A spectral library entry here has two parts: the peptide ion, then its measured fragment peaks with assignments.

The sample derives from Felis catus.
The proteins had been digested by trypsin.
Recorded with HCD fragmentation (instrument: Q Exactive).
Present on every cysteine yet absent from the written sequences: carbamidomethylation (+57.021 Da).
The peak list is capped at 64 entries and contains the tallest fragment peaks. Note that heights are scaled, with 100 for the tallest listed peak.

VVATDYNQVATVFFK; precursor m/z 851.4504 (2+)
1504.7196 (Intensität 5)
1488.6930 (Intensität 4)
1375.6113 (Intensität 12)
1331.6626 (Intensität 4) [y11]
1245.5383 (Intensität 4)
1244.5936 (Intensität 4)
1217.6346 (Intensität 5) [y10 M+1]
1216.6317 (Intensität 3) [y10]
1198.5819 (Intensität 3)
1122.8756 (Intensität 3)
1102.1223 (Intensität 3)
1058.4904 (Intensität 4)
1053.5717 (Intensität 9) [y9]
1013.4516 (Intensität 4)
939.5369 (Intensität 3) [y8]
928.5024 (Intensität 3)
873.3920 (Intensität 3)
829.3710 (Intensität 3)
811.4663 (Intensität 9) [y7]
775.3248 (Intensität 5)
757.3112 (Intensität 4)
712.4044 (Intensität 17) [y6]
700.3105 (Intensität 3)
641.3659 (Intensität 9) [y5]
540.3143 (Intensität 4) [y4]
441.2500 (Intensität 16) [y3]
387.1846 (Intensität 3) [internal VATD]
386.0192 (Intensität 3)
372.1910 (Intensität 3)
328.2225 (Intensität 3)
313.1876 (Intensität 4)
294.1812 (Intensität 14) [y2]
294.1497 (Intensität 3)
288.1190 (Intensität 3) [internal ATD]
270.1807 (Intensität 12) [b3]
270.1072 (Intensität 4) [internal ATD-H2O]
252.0356 (Intensität 13)
243.1091 (Intensität 3)
220.0636 (Intensität 4)
215.1594 (Intensität 4)
215.1389 (Intensität 97)
212.0206 (Intensität 5)
211.0089 (Intensität 18)
210.0254 (Intensität 100)
201.1239 (Intensität 3)
199.1443 (Intensität 50) [b2]
185.1287 (Intensität 4)
179.0366 (Intensität 5)
178.0533 (Intensität 63)
175.1186 (Intensität 5)
173.1282 (Intensität 3)
173.0918 (Intensität 4)
171.1491 (Intensität 53) [a2]
159.0913 (Intensität 5)
157.1334 (Intensität 13)
147.1124 (Intensität 12) [y1]
136.0752 (Intensität 25) [imm Y]
130.0859 (Intensität 4) [y1-NH3]
130.0651 (Intensität 4)
129.1020 (Intensität 9) [y1-H2O]
120.0811 (Intensität 19) [imm F]
115.0217 (Intensität 3)
110.0714 (Intensität 9)
101.0712 (Intensität 12) [imm Q]
Estimated confidence: very high

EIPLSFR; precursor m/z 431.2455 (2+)
695.3927 (Intensität 1)
650.3619 (Intensität 1)
625.3166 (Intensität 1)
619.3561 (Intensität 100) [y5]
605.3409 (Intensität 16)
602.3278 (Intensität 5) [y5-NH3]
522.3032 (Intensität 42) [y4]
442.2770 (Intensität 29)
415.0360 (Intensität 3)
413.0766 (Intensität 4)
409.2752 (Intensität 1)
409.2195 (Intensität 57) [y3]
392.1926 (Intensität 3) [y3-NH3]
361.0263 (Intensität 40)
360.0297 (Intensität 7)
359.0284 (Intensität 6)
348.2008 (Intensität 1)
345.2232 (Intensität 3)
344.9756 (Intensität 9)
343.0161 (Intensität 5)
322.1850 (Intensität 3) [y2]
320.9187 (Intensität 4)
318.9226 (Intensität 1)
310.1816 (Intensität 81) [y5²⁺]
305.1608 (Intensität 3) [y2-NH3]
301.1753 (Intensität 6) [y5-H2O²⁺]
298.1756 (Intensität 4) [internal PLS]
297.0652 (Intensität 1)
258.1237 (Intensität 13)
243.1334 (Intensität 5) [b2]
235.1075 (Intensität 3) [internal SF]
231.1706 (Intensität 1)
230.1284 (Intensität 9)
225.1231 (Intensität 4) [b2-H2O]
221.6430 (Intensität 5)
220.9260 (Intensität 2)
215.1390 (Intensität 87) [a2]
211.1443 (Intensität 13) [internal IP]
210.9501 (Intensität 9)
210.0253 (Intensität 6)
208.9534 (Intensität 19)
207.1126 (Intensität 7) [internal SF-CO]
201.1233 (Intensität 3) [internal LS]
197.1285 (Intensität 29)
187.0865 (Intensität 15)
185.1649 (Intensität 1)
183.1493 (Intensität 38) [internal IP-CO]
178.0531 (Intensität 3)
175.1190 (Intensität 19) [y1]
173.1280 (Intensität 2) [internal LS-CO]
170.1177 (Intensität 5)
167.0555 (Intensität 4)
159.0915 (Intensität 4)
158.0926 (Intensität 3) [y1-NH3]
149.0450 (Intensität 3)
147.1127 (Intensität 1)
136.0759 (Intensität 16)
132.0808 (Intensität 4)
129.1023 (Intensität 5)
129.0663 (Intensität 11)
120.0810 (Intensität 13) [imm F]
115.0870 (Intensität 1)
110.0713 (Intensität 3)
102.0555 (Intensität 5) [a1]
Estimated confidence: very high